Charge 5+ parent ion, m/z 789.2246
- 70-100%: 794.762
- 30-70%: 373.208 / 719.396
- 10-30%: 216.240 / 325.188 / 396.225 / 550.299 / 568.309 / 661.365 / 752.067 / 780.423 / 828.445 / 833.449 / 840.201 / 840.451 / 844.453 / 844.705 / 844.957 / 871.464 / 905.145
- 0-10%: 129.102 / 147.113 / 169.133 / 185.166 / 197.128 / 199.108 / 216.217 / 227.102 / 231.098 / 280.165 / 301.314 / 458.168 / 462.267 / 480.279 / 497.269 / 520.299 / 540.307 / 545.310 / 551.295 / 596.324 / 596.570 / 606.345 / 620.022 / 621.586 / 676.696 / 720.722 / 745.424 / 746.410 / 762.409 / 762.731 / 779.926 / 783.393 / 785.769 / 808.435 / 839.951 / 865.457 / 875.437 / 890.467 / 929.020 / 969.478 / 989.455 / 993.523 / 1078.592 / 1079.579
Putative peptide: TAPVQAPPAPVTVTETPEPAMPSGVYRPPGARLTTTRK [0.90]
Formula: C174H285N49O53S | Mass error: +0.8 ppm | Share of listed intensity explained: 49% | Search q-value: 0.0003 | Source protein: Protein CDV3 (Cdv3, Q4VAA2) | Species: Mus musculus | Observed mass: 3941.087 Da | Order taken from the database: T1-Q5, P10-V13, P17-E18, P19-M21, P22-R37
Assigned peaks:
* 794.762 = y22+++
* 719.396 = y20+++
* 828.445 = y23+++
* 905.145 = y25+++
* 568.309 = b6
* 871.464 = y24+++
* 833.449 = b9
* 550.299 = b6-H2O
* 396.225 = APVQ internal
* 325.188 = PVQ internal
* 227.102 = PE internal
* 929.020 = y17++
* 169.133 = PV-CO internal
* 762.409 = b8
* 147.113 = y1
* 199.108 = TP internal
* 1078.592 = y20++
* 197.128 = PV internal
* 497.269 = b5
* 129.102 = y1-H2O
* 231.098 = TE internal

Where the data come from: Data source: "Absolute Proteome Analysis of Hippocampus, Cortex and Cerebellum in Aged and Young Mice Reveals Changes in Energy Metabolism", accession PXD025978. The origin of the sample is Mus musculus. The sample: strain: C57BL/10J; extract: SDS lysate, MED FASP LysC and trypsin digest. The digesting enzyme was trypsin. The instrument was Q Exactive HF, and the fragmentation method was HCD.